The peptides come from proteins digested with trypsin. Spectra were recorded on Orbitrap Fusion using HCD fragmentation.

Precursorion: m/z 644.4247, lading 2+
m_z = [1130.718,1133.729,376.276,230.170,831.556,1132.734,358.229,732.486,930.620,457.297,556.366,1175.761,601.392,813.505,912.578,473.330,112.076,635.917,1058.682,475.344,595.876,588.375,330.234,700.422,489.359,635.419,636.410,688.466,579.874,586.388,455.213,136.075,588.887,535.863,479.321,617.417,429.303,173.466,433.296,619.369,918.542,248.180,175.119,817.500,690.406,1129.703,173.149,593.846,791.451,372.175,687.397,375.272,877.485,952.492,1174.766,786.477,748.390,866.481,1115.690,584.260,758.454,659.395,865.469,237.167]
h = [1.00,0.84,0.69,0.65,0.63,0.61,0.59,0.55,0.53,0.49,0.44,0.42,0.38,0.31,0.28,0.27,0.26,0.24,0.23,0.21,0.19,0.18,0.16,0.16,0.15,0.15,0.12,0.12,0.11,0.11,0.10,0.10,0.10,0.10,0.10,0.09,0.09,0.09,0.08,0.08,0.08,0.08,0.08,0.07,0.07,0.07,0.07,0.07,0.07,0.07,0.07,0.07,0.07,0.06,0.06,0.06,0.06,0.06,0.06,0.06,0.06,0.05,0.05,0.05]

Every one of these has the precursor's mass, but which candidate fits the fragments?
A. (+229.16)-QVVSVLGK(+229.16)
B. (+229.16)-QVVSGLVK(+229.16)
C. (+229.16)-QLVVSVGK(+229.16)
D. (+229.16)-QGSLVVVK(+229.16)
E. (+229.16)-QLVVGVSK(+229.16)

Answer: B
Matches among the b and y ions: 9 for A, 11 for B, 5 for C, 6 for D and 4 for E.

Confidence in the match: 98%
Labelled peaks: 376.28 y1+, 475.34 y2+, 732.49 y5+, 831.56 y6+, 930.62 y7+, 358.23 b1+, 457.30 b2+, 556.37 b3+, 700.42 b5+, 813.51 b6+, 912.58 b7+, 330.23 a1+, 429.30 a2+, 635.42 p-H2O++, 635.92 p-NH3++, 230.17 intact tag